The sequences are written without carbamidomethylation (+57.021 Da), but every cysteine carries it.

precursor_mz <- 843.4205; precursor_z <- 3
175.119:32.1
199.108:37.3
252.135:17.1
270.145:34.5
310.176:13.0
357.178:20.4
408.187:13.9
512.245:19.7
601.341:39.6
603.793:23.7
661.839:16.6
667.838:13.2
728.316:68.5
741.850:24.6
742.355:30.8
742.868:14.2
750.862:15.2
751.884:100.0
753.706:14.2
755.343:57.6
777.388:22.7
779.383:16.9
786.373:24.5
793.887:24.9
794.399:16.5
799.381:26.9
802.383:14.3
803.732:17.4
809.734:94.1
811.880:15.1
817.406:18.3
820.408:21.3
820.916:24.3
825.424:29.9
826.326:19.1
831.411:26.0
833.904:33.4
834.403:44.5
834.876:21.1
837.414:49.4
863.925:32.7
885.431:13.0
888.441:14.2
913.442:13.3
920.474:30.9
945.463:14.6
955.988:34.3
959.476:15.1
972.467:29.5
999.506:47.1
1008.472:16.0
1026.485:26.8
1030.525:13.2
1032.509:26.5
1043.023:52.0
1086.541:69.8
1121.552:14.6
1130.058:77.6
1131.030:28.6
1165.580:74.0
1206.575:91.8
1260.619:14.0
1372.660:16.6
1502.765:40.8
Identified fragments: 310.176 -> y2, 786.373 -> y8, 885.431 -> y9, 972.467 -> y10, 1206.575 -> y12, 603.793 -> y12^2, 667.838 -> y13^2, 1502.765 -> y15, 751.884 -> y15^2, 820.408 -> y16^2, 863.925 -> y17^2, 920.474 -> y18^2, 955.988 -> y19^2, 999.506 -> y20^2, 1043.023 -> y21^2, 1086.541 -> y22^2, 1130.058 -> y23^2, 753.706 -> y23^3, 1165.580 -> y24^2, 777.388 -> y24^3, 809.734 -> y25^3, 199.108 -> b2, 270.145 -> b3, 357.178 -> b4, 802.383 -> b9, 1026.485 -> b11, 661.839 -> b14^2, 742.868 -> y15-18^2, 1121.552 -> y23-17^2, 252.135 -> b3-18, 1008.472 -> b11-18, 837.414 -> p-18^3, 820.916 -> y16^2 iso1
Ranking: {"TPASSSSALSHPAKPHSVSSAGSSYK": "near certain"}
Molecular formula: C107H170N32O39 | Precursor mass error: +3.7 ppm | Intensity explained: 61% | Precursor neutral mass: 2527.240 Da

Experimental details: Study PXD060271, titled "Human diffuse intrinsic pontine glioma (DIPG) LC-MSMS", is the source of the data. The sample was prepared from Homo sapiens. Experimental condition: material: cells; extract: anti-Flag immunoprecipitation. Digestion of the proteins employed trypsin. The instrument was Q Exactive HF, and the fragmentation method was HCD.